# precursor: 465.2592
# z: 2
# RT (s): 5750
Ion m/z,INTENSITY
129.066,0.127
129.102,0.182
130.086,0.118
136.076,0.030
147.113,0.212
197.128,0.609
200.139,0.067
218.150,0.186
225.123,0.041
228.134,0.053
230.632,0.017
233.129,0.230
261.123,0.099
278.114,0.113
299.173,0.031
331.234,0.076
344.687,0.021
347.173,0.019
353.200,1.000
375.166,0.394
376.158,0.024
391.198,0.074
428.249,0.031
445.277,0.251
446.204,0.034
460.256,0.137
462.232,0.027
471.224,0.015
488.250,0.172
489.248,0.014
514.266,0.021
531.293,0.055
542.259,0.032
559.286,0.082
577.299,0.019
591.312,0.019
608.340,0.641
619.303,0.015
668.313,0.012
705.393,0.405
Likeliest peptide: (-17.03)-QIPYNIAK
Probability correct: 99%
Alternatives: none close
PTMs: cyclisation to pyroglutamate on the N-terminus
Elemental formula: C44H68N10O12
Calculated monoisotopic mass: 928.5018 Da
Precursor mass error: +2.2 ppm
Share of listed intensity explained: 90%
Source protein: Mitochondrial phosphate carrier protein (MIR1, P23641)
Organism: Saccharomyces cerevisiae
Peak identities:
  129.102 y1-H2O
  130.086 y1-NH3
  136.076 Imm-Y
  147.113 y1
  197.128 a2
  200.139 y2-H2O
  218.150 y2
  225.123 b2
  228.134 int NI
  233.129 int PY-CO
  261.123 int PY
  278.114 int YN
  299.173 int NIA
  331.234 y3
  344.687 y6-NH3++
  353.200 y6++
  375.166 int PYN
  391.198 int YNI
  428.249 y4-NH3
  445.277 y4
  462.232 int YNIA
  488.250 int IPYN
  559.286 int PYNIA
  591.312 y5-NH3
  608.340 y5
  705.393 y6

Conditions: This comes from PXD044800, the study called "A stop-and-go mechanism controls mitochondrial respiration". This one is from Saccharomyces cerevisiae. Recorded for this sample: material: mitochondria. The digesting enzyme was trypsin. The measurements were made on Orbitrap Exploris 480.